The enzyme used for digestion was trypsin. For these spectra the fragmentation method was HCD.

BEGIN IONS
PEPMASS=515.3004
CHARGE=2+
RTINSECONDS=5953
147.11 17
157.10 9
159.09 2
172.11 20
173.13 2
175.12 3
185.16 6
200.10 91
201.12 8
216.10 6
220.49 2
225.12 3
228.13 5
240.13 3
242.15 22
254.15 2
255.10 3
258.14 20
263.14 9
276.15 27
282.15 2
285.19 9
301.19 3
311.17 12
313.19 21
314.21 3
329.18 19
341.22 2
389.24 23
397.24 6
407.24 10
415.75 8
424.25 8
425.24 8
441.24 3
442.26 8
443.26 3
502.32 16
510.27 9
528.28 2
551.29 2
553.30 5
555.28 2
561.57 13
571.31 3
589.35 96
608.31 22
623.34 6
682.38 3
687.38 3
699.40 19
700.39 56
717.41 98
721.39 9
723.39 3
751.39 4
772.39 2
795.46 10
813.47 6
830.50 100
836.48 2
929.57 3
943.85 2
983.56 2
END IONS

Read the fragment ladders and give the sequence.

Precursor m/z 515.3004 at 2+ works out to 1028.586 Da neutral mass.

y series, read from the C-terminus, beginning at water plus a proton (19.018):
y1 147.11: +128.09 = K
y2 276.15: +129.04 = E
y3 389.24: +113.09 = L/I
y4 502.32: +113.08 = L/I
y5 589.35: +87.03 = S
y6 717.41: +128.06 = Q
y7 830.50: +113.09 = L/I
y8 929.57: +99.07 = V
Last y ion to MH+: 100.02 = G with the terminal +43.01

The b ions, taken from the N-terminus, build up from a proton (1.007):
b2 200.10: +199.09 = a mass that would fit A + Q
b3 313.19: +113.09 = L/I
b4 441.24: +128.05 = Q
b5 528.28: +87.04 = S

Spectrum assigned to [Carbamyl]-GVLQSLIEK (calc. 1028.587 Da). Note that the steps do not separate L from I.

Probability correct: 0.99
Labelled peaks:
y1	147.11
y2	276.15
y3	389.24
y4	502.32
y5	589.35
y6	717.41
y7	830.50
y7++	415.75
y8	929.57
b2	200.10
b3	313.19
b4	441.24
b5	528.28
y2-H2O	258.14
y6-H2O	699.40
y6-NH3	700.39
y7-NH3	813.47
y7-NH3++	407.24
b5-H2O	510.27
b6-H2O	623.34
a2	172.11
a3	285.19
SL-CO internal	173.13
SL internal	201.12
QS internal	216.10
LQ internal	242.15
LQS-H2O internal	311.17
SLI internal	314.21
LQS internal	329.18
VLQ internal	341.22
LQSL internal	442.26